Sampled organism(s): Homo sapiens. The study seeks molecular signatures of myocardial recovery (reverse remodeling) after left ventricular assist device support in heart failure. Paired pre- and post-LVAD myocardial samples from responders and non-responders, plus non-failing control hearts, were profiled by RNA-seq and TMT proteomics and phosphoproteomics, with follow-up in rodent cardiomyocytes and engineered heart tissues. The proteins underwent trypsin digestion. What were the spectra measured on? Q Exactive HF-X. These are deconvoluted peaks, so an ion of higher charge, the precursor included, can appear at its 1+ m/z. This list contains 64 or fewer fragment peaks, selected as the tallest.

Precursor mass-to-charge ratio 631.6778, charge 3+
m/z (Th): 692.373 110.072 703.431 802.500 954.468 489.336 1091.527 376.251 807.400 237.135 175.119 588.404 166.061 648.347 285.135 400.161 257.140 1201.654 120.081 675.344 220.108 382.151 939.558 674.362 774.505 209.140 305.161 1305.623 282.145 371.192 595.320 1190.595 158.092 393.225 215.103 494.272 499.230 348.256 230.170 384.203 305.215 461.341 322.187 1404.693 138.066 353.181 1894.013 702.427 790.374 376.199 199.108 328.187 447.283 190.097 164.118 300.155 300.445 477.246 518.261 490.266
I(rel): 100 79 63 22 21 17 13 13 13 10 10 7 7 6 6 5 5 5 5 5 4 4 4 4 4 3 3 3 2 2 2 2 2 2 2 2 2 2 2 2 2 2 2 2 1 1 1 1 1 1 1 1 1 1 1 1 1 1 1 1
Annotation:
175.119  y1 +R
322.187  y2 +F
393.225  y3 +A
494.272  y4 +T
595.320  y5 +T
692.373  y6 +P
807.400  y7 +D
954.468  y8 +F
1091.527  y9 +H
1190.595  y10 +V
1305.623  y11 +D
1404.693  y12 +V
376.251  b1 +(tmtpro)-A
489.336  b2 +I
588.404  b3 +V
703.431  b4 +D
802.500  b5 +V
939.558  b6 +H
1201.654  b8 +FD
158.092  y1-NH3
305.161  y2-NH3
376.199  y3-NH3
477.246  y4-NH3
674.362  y6-H2O
675.344  y6-NH3
790.374  y7-NH3
348.256  a1
461.341  a2
774.505  a5
199.108  internal PT
209.140  internal VH-CO
215.103  internal VD
237.135  internal VH
257.140  internal HF-CO
282.145  internal PTT-H2O
285.135  internal HF
300.155  internal PTT
328.187  internal IVD
371.192  internal PTTA
384.203  internal VHF
400.161  internal HFD
499.230  internal DVHF
518.261  internal PTTAF
110.072  immonium H
120.081  immonium F
305.215  intact tag
Interpretation: (tmtpro)-AIVDVHFDPTTAFR
Conf.: almost certain, 99%
Competing matches: nothing close
Formula: C81[13C]7H134N20[15N]2O24
Theoretical neutral mass: 1892.0117 Da
Precursor error: -0.1 ppm
Matched intensity: 93%
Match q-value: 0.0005
Protein match: Agrin (AGRN, O00468)
Protein's organism: Homo sapiens
Measured neutral mass: 1892.012 Da
Residues whose order the peaks leave open: none